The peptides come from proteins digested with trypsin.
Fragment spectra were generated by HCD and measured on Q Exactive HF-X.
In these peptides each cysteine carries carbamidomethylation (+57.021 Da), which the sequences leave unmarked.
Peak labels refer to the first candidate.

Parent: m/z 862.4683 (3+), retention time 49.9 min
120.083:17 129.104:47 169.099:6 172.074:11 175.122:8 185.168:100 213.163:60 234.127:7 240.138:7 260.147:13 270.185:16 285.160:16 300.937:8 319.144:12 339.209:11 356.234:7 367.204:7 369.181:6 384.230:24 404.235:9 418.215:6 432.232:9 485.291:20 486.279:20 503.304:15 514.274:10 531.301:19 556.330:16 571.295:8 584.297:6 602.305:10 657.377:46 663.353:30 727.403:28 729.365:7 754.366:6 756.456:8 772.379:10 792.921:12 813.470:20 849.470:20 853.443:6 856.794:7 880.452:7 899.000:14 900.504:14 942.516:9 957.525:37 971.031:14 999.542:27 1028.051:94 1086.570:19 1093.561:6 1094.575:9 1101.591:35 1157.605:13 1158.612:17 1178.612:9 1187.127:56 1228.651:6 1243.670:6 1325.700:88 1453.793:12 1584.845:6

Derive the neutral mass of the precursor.
2584.383 Da. Working: subtract the proton mass 1.00728 from the m/z, then multiply by 3.

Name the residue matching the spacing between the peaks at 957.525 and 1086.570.
The spacing of 129.045 matches glutamate (E), whose residue mass is 129.043.

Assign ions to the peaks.
120.083 immonium F
169.099 int PA
172.074 int GN
175.122 y1
185.168 a2
213.163 b2
240.138 int PAA
260.147 int MK
270.185 b3
285.160 int LGN
319.144 int GNF
356.234 a4
367.204 b4-NH3
369.181 int PAAE
384.230 b4
432.232 int LGNF
485.291 y5
503.304 a5
514.274 b5-NH3
531.301 b5
556.330 y6
571.295 b6-NH3
657.377 y7
663.353 y15++
727.403 y16++
756.456 y8
772.379 b9-NH3
792.921 y17++
813.470 y9
849.470 y18++
856.794 precursor-NH3+++
899.000 y19++
900.504 y10
942.516 y20++
957.525 y11
971.031 y21++
999.542 y22++
1028.051 y23++
1086.570 y12
1101.591 y24++
1157.605 y13
1158.612 y25++
1178.612 y26-NH3++
1187.127 y26++
1228.651 y14
1243.670 b13-NH3
1325.700 y15
1453.793 y16
1584.845 y17

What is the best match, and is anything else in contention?
VLGNFGGGSVLMKPAAEGSGVTAGGPVR, probability 99%

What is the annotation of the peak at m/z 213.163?
The peak at m/z 213.163 is the ion b2, which here means the first 2 residues (VL), charge 1+.

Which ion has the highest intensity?
The ion observed at m/z 185.168 is a2. It represents the first 2 residues (VL), charge 1+, minus CO.